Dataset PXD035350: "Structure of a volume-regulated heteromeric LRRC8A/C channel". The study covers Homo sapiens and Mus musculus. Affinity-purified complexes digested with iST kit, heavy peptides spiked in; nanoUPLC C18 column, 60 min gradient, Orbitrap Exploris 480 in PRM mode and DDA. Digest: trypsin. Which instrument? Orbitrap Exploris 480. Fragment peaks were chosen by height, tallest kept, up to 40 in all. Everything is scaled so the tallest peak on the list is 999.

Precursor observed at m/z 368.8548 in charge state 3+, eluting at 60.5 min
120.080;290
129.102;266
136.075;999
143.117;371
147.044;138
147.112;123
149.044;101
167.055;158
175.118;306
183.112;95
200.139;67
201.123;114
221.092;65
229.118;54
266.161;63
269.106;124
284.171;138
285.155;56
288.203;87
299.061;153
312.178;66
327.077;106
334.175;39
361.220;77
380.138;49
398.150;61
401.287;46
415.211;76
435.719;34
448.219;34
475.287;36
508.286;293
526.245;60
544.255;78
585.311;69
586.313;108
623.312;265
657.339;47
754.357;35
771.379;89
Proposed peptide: YGLNIEMHK [0.99]
PTMs: none
Explained intensity: 42%
Backbone bonds with an ion: 7 of 8
Observed mass: 1103.543 Da
Peak labels: 129.102 is y1-H2O, 136.075 is imm Y, 147.112 is y1, 221.092 is b2, 266.161 is y2-H2O, 284.171 is y2, 285.155 is int(GLN), 334.175 is b3, 380.138 is int(EMH-H2O), 398.150 is int(EMH), 415.211 is y3, 448.219 is b4, 526.245 is y4-H2O, 544.255 is y4, 657.339 is y5, 754.357 is y6-NH3, 771.379 is y6